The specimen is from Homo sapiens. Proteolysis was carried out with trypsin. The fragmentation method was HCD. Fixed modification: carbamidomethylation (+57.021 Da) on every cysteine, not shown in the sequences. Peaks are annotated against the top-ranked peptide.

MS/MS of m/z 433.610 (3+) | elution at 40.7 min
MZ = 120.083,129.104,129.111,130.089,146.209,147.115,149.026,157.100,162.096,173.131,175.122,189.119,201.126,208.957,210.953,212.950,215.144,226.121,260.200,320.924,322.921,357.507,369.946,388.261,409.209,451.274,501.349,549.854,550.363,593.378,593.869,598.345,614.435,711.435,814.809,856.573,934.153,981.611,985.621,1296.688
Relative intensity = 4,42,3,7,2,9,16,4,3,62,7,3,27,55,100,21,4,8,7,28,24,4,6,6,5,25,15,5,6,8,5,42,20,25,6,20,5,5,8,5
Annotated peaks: 129.104 is y1-H2O; 130.089 is y1-NH3; 147.115 is y1; 173.131 is a2; 201.126 is b2; 260.200 is y2; 388.261 is y3; 501.349 is y4; 549.854 is y9++; 593.378 is y10++; 614.435 is y5; 856.573 is y7; 985.621 is y8
Best candidate: LSLENKLLQLK (very high, 99%)
PTMs: none
Elemental formula: C59H107N15O17
Calculated monoisotopic mass: 1297.7969 Da
Intensity explained: 36%
From protein: Coiled-coil domain-containing protein 68 (CCDC68, Q9H2F9)
Position in protein: 210-220
Species: Homo sapiens
Residues the ladder does not order: N5-K6